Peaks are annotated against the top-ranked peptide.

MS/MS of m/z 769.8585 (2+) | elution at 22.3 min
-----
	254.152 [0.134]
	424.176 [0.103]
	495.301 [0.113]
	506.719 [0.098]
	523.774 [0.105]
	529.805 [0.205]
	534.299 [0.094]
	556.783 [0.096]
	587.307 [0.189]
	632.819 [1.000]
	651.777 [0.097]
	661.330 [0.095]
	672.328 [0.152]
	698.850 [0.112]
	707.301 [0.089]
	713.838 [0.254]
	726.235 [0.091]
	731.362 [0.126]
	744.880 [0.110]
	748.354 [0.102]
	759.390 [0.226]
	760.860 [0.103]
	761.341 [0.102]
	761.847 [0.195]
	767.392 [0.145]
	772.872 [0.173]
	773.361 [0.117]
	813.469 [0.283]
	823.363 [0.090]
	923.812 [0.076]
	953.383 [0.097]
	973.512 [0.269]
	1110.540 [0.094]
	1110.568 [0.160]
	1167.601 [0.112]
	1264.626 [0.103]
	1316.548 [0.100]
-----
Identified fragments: 587.31 is y4, 813.47 is y6 +LI, 973.51 is y7 +C[Carbamidomethyl], 1110.57 is y8 +H, 1167.60 is y9 +G, 1264.63 is y10 +P, 632.82 is y10²⁺, 726.24 is b6, 760.86 is precursor-H2O²⁺, 761.34 is precursor-NH3²⁺
Ranking:
- NC[Carbamidomethyl]PGHC[Carbamidomethyl]LIFQHR (0.99)
PTMs: carbamidomethylation on C2 and carbamidomethylation on C6
Mass error: -0.4 ppm
Intensity explained: 42%
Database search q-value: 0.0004
Observed mass: 1537.702 Da

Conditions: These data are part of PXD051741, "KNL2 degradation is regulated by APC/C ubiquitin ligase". Sampled organism(s): Arabidopsis thaliana. Sample conditions: extract: IgG bead affinity purification, in-gel tryptic digest. enzyme=trypsin. Data acquired on maXis.